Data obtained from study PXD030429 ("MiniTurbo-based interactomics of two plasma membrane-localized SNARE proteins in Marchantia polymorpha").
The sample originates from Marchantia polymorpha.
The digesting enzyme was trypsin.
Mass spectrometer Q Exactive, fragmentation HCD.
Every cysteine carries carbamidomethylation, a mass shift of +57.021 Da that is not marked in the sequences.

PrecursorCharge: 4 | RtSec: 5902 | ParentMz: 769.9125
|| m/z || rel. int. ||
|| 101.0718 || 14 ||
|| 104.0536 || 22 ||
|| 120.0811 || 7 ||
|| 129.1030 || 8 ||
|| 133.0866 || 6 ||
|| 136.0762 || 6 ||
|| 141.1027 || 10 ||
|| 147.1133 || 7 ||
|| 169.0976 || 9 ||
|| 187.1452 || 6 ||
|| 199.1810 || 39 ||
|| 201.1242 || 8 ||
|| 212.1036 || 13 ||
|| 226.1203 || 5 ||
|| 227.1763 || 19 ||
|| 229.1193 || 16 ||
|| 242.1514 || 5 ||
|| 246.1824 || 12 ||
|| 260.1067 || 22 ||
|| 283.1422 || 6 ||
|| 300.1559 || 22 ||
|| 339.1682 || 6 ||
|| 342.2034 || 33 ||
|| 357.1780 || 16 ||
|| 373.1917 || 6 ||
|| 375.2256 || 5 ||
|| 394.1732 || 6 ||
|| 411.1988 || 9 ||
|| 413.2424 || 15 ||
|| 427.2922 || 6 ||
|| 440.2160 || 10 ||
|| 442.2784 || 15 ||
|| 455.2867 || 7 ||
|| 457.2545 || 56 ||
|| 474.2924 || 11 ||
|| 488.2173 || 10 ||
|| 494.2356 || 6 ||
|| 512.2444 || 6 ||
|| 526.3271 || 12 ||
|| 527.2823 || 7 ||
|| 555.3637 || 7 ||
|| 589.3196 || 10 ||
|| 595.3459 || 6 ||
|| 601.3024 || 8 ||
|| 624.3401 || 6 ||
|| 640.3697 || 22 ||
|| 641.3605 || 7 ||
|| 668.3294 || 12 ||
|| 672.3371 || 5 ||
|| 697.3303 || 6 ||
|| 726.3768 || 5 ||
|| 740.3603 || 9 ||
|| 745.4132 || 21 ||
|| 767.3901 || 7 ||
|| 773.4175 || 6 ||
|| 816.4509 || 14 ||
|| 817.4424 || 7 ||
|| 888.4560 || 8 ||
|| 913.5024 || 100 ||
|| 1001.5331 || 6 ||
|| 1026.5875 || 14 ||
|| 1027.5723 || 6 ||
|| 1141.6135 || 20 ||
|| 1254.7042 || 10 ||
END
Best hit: LIDLANPNAQTIDALMQLDLPAGVDVEVK
Chance of being right: 0.99
Alternatives: none
Precursor mass error: +1.5 ppm
Share of listed intensity explained: 79%
Bond coverage: 16 of 28
Source protein: Small ribosomal subunit protein uS10c (AXG93_2550s1090, A0A176VN72)
Position in protein: 156-184
Precursor neutral mass: 3075.621 Da
Peak identities:
- 913.5024: y9
- 457.2545: y9(2+)
- 199.1810: a2
- 342.2034: b3
- 104.0536: imm. M
- 300.1559: DLA internal
- 260.1067: MQ internal
- 640.3697: b6
- 745.4132: y7
- 1141.6135: y11
- 227.1763: b2
- 229.1193: ID internal
- 357.1780: QLD internal
- 413.2424: IDLA internal
- 101.0718: imm. Q
- 816.4509: y8
- 1026.5875: y10
- 212.1036: NP internal
- 246.1824: y2
- 526.3271: b5
- 474.2924: y4
- 589.3196: y5
- 488.2173: MQLD internal
- 440.2160: PAGVD internal
- 1254.7042: y12
- 141.1027: PA-CO internal
- 169.0976: PA internal
- 411.1988: PNAQ internal
- 201.1242: ID-CO internal
- 129.1030: y1-H2O
- 147.1133: y1
- 455.2867: b4
- 427.2922: a4
- 373.1917: LMQ internal
- 283.1422: ANP internal
- 512.2444: PNAQT internal
- 242.1514: QL internal
- 226.1203: PAG internal
- 375.2256: y3